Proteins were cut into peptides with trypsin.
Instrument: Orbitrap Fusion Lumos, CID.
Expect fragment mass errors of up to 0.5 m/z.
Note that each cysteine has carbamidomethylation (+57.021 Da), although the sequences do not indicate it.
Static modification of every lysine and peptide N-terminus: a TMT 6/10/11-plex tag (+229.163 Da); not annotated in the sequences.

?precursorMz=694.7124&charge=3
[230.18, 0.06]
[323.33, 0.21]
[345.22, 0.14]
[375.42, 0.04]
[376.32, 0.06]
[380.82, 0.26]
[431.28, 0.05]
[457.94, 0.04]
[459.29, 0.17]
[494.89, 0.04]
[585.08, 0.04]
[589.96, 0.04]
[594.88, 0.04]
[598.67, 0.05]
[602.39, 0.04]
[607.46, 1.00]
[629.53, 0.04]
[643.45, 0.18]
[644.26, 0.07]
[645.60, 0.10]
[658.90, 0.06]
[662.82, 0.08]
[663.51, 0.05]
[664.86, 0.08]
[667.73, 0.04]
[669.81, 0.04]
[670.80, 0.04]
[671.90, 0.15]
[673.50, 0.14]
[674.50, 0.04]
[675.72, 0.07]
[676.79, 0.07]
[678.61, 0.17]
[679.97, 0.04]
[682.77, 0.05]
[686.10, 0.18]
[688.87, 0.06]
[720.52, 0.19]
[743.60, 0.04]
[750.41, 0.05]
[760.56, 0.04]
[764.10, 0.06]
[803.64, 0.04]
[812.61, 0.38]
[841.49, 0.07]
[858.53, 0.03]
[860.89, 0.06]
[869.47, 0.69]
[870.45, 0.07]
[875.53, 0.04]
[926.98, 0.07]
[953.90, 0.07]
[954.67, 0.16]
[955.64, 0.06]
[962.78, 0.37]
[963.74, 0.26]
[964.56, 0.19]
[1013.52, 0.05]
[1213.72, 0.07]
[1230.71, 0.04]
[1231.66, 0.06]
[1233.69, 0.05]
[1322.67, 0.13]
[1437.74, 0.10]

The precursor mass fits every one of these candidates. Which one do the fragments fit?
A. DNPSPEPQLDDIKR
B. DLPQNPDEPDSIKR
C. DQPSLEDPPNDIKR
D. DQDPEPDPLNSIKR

The answer is A, DNPSPEPQLDDIKR.

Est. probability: 99%
Fragment assignments:
323.33 y3²⁺
345.22 b1
380.82 y4²⁺
431.28 a2
459.29 b2
494.89 y6²⁺
607.46 y8²⁺
643.45 b4
644.26 b4 13C
645.60 y3
662.82 y9-H2O²⁺
671.90 y9²⁺
720.52 y10²⁺
743.60 y4-NH3
760.56 y4
764.10 y11²⁺
803.64 y12-H2O²⁺
812.61 y12²⁺
841.49 a6
858.53 y5-NH3
869.47 b6 or y13²⁺
875.53 y5
954.67 b13²⁺
1213.72 y8
1322.67 b10
1437.74 b11